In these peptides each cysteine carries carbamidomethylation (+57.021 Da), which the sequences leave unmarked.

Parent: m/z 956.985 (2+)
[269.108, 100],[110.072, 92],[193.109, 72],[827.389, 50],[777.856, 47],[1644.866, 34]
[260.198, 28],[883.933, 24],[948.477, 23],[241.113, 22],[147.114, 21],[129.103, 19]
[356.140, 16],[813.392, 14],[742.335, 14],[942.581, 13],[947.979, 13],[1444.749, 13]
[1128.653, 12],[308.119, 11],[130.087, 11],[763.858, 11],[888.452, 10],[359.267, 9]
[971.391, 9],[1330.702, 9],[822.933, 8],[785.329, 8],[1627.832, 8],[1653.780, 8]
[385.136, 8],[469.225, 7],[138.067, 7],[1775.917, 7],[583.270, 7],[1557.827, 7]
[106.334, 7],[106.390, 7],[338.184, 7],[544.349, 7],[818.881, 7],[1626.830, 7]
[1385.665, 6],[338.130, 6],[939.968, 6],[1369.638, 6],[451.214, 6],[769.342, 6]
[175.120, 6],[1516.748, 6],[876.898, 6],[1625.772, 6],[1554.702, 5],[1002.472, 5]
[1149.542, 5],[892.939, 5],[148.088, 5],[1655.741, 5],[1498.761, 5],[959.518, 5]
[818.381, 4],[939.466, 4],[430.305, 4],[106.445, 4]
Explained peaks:
147.114: y1+ +K
260.198: y2+ +L
359.267: y3+ +V
430.305: y4+ +A
544.349: y5+ +N
942.581: y8+ +RIE
1128.653: y10+ +AD
1330.702: y12+ +SD
1444.749: y13+ +N
1557.827: y14+ +L
1644.866: y15+ +S
822.933: y15++
1775.917: y16+ +M
888.452: y16++
269.108: b2+ +HM
356.140: b3+ +S
469.225: b4+ +L
583.270: b5+ +N
785.329: b7+ +SD
971.391: b9+ +AD
742.335: b13++
1554.702: b14+ +A
777.856: b14++
1653.780: b15+ +V
827.389: b15++
883.933: b16++ +L
129.103: y1-H2O+
130.087: y1-NH3+
1627.832: y15-NH3+
338.130: b3-H2O+
451.214: b4-H2O+
769.342: b14-NH3++
818.381: b15-H2O++
818.881: b15-NH3++
241.113: a2+
1625.772: a15+
947.979: prec-H2O++
948.477: prec-NH3++
110.072: imm(H)
Putative IDs:
1) HMSLNSDADRIENAVLK: very strong, 99%
Molecular formula: C79H133N25O28S | Explained intensity: 75% | Protein match: Isocitrate dehydrogenase [NAD] subunit 2, mitochondrial (IDH2, A0A1D8PGS5) | Location: 323-339 | Species: Candida albicans | Neutral mass: 1911.955 Da | Order not fixed by the main ion series: S6-D7, A8-D9, R10-E12

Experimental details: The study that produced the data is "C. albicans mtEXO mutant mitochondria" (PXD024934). Species: Candida albicans. The sample: material: isolated mitochondria; extract: FASP trypsin digest. Digest: trypsin. For these measurements the instrument was LTQ Orbitrap Elite and fragmentation was done by HCD.